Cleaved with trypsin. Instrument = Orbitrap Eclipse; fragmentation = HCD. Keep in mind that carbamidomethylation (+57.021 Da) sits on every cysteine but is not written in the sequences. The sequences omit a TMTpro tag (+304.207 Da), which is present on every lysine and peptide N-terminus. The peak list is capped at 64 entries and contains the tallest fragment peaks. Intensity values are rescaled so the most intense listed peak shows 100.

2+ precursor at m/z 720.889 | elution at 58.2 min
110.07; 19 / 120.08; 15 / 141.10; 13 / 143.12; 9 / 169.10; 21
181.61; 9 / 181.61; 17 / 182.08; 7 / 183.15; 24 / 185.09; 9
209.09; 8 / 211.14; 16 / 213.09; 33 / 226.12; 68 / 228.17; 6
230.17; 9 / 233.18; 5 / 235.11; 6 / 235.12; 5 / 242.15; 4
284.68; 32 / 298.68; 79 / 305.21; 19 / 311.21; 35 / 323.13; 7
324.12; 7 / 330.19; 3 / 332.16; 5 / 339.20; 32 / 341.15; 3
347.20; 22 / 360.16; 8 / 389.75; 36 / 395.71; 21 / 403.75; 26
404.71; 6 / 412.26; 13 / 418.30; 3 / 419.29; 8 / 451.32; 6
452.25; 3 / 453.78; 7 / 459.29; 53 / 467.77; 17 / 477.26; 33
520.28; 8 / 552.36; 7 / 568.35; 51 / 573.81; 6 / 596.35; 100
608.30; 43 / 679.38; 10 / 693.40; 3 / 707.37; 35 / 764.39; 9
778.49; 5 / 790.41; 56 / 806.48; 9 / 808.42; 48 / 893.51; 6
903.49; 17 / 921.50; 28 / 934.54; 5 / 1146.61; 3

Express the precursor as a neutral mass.
Taking the proton mass 1.00728 off the m/z and then multiplying by 2 gives 1439.763 Da.

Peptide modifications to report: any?
Nope.

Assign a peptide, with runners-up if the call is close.
GDMVTLPAGIY - 0.99

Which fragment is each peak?
182.08 y1, 226.12 int PAG, 242.15 int AGI, 305.21 whole tag, 339.20 int LPAG, 477.26 b2, 520.28 y5, 608.30 b3, 679.38 a4, 707.37 b4, 790.41 b5-H2O, 808.42 b5, 893.51 a6, 903.49 b6-H2O, 921.50 b6, 1146.61 b9

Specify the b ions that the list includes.
b2, b3, b4, b5, b6 and b9.

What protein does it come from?
Acireductone dioxygenase (ADI1, Q9BV57), residues 122 to 132.

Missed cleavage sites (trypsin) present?
Count: 0.

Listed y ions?
y1 and y5.